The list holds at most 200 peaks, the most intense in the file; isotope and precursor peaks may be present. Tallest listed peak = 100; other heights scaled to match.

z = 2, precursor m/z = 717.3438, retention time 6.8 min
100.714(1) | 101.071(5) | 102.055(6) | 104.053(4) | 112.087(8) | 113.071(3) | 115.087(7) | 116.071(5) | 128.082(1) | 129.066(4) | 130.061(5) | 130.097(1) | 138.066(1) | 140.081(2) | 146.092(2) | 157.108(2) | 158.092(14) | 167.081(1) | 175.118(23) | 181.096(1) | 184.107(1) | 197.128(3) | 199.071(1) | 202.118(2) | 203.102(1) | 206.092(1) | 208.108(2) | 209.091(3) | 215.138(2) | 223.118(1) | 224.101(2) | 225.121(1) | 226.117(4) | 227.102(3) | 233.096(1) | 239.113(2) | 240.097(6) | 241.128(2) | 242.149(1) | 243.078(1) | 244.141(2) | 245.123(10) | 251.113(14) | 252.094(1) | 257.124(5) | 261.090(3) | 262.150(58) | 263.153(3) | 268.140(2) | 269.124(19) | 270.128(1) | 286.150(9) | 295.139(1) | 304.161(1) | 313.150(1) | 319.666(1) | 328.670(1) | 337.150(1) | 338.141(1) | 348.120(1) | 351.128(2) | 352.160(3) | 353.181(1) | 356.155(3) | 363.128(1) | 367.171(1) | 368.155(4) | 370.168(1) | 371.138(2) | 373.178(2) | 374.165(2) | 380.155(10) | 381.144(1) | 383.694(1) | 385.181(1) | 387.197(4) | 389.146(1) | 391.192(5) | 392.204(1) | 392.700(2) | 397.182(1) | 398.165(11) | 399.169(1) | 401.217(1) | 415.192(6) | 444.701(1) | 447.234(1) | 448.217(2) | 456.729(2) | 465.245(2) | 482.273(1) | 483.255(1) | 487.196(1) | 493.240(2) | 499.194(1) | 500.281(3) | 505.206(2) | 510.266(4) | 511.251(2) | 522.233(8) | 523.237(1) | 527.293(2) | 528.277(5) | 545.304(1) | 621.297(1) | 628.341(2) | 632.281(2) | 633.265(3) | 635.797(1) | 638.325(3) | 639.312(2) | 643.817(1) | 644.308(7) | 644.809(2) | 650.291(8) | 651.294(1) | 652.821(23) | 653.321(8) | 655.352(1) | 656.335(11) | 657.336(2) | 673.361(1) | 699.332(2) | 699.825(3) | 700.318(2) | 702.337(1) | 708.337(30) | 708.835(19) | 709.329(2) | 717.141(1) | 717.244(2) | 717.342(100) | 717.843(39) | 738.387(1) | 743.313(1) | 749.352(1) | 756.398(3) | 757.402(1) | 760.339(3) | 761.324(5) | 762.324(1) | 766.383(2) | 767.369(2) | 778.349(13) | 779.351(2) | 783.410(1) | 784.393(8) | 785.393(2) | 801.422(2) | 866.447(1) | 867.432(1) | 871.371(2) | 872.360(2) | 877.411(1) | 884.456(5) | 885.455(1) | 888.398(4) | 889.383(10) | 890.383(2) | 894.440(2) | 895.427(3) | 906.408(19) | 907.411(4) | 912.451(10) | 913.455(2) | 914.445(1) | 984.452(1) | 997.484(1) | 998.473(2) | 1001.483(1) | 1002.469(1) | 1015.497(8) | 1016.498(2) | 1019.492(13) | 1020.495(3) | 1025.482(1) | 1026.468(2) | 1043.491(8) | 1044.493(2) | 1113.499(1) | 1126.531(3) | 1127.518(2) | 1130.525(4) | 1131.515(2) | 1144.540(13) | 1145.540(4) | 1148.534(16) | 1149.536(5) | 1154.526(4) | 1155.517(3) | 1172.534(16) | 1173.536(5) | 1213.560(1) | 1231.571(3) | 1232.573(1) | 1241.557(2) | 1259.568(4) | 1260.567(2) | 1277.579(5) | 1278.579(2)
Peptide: EREIQQQMESR, very high
Modifications: none
Monoisotopic mass: 1432.6729 Da
Precursor error: +0.1 ppm
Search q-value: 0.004
Taxon: Mus musculus
Measured neutral mass: 1432.673 Da
Interpreted peaks: imm. Q (101.071); a1 (102.055); imm. M (104.053); imm. R-NH3 (112.087); y1-H2O (157.108); y1-NH3 (158.092); y1 (175.118); internal-ME-CO (233.096); internal-IQ (242.149); internal-ME-H2O (243.078); y2-H2O (244.141); y2-NH3 (245.123); internal-QQ (257.124); internal-ME (261.090); y2 (262.150); y2 13C (263.153); b2-H2O (268.140); b2-NH3 (269.124); b2-NH3 13C (270.128); b2 (286.150); b5-H2O^2 (319.666); b5^2 (328.670); internal-MES (348.120); internal-QME-H2O (371.138); y3-H2O (373.178); y3-NH3 (374.165); b6-H2O^2 (383.694); internal-QQQ (385.181); a3 (387.197); internal-QME (389.146); y3 (391.192); b6^2 (392.700); b3-H2O (397.182); b3-NH3 (398.165); b3-NH3 13C (399.169); b3 (415.192); y7-H2O^2 (444.701); b7-NH3^2 (448.217); b7^2 (456.729); a4 (500.281); y4-NH3 (505.206); b4-H2O (510.266); b4-NH3 (511.251); y4 (522.233); y4 13C (523.237); internal-REIQ (527.293); b4 (528.277); a5 (628.341); y5-H2O (632.281); y5-NH3 (633.265); b5-H2O (638.325); b5-NH3 (639.312); y10-H2O^2 (643.817); y10-NH3^2 (644.308); y10-NH3^2 13C (644.809); y5 (650.291); y5 13C (651.294); y10^2 (652.821); y10^2 13C (653.321); b5 (656.335); b5 13C (657.336); parent-H2O^2 (708.337); parent-H2O^2 13C (708.835); parent^2 (717.342); parent^2 13C (717.843); a6 (756.398); a6 13C (757.402); y6-H2O (760.339); y6-NH3 (761.324); y6-NH3 13C (762.324); b6-H2O (766.383); b6-NH3 (767.369); y6 (778.349); y6 13C (779.351); b6 (784.393); b6 13C (785.393); a7 (884.456); a7 13C (885.455); y7-H2O (888.398); y7-NH3 (889.383); y7-NH3 13C (890.383); b7-H2O (894.440); b7-NH3 (895.427); y7 (906.408); y7 13C (907.411); b7 (912.451); b7 13C (913.455); y8-H2O (1001.483); y8-NH3 (1002.469); a8 (1015.497); a8 13C (1016.498); y8 (1019.492); y8 13C (1020.495); b8-H2O (1025.482); b8-NH3 (1026.468); b8 (1043.491); b8 13C (1044.493); y9-H2O (1130.525); a9 (1144.540); a9 13C (1145.540); y9 (1148.534); y9 13C (1149.536); b9-H2O (1154.526); b9 (1172.534); b9 13C (1173.536); a10 (1231.571); a10 13C (1232.573); b10-H2O (1241.557); b10 (1259.568); b10 13C (1260.567)

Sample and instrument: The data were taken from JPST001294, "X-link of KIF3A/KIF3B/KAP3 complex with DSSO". Species: Mus musculus. Conditions of this sample: material: purified KIF3A/KIF3B/KAP3 protein complex; treatment: cross-linked with DSSO. Peptides were produced with trypsin as the protease. Instrument = Q Exactive; fragmentation = HCD.